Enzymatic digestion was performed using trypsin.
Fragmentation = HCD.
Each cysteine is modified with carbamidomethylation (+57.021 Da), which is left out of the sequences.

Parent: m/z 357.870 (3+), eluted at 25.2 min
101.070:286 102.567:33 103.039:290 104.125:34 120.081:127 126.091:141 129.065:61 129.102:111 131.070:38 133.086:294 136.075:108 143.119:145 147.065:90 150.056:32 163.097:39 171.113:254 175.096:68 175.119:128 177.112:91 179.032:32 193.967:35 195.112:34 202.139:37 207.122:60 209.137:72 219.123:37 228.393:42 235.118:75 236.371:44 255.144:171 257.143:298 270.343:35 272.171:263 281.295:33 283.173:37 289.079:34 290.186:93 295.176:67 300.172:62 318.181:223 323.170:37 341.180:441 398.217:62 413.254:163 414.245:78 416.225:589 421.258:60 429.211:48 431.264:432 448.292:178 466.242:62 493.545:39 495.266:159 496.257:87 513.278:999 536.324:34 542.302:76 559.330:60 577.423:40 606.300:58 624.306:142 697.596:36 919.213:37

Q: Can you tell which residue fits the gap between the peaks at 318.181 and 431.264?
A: The difference is 113.083, which corresponds to leucine or isoleucine (L/I), residue mass 113.084.

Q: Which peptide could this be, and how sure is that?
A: [Acetyl]-KFLQPGSPR [confident, 99%]

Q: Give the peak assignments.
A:
175.119,y1+
272.171,y2+
416.225,y4+
513.278,y5+
257.143,y5++
171.113,b1+
318.181,b2+
431.264,b3+
255.144,y2-NH3+
398.217,y4-H2O+
495.266,y5-H2O+
624.306,y6-NH3+
300.172,b2-H2O+
413.254,b3-H2O+
542.302,b4-NH3+
143.119,a1+
290.186,a2+
101.070,Q immonium
120.081,F immonium

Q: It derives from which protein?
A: Glutathione S-transferase A1 (GSTA1, P08263), residues 196 to 204; the same sequence is also encoded elsewhere (other genes: 2).

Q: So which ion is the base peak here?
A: m/z 513.278 is identified as y5+, representing the last 5 residues (PGSPR), charge 1+.

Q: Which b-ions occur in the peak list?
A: b1, b2 and b3.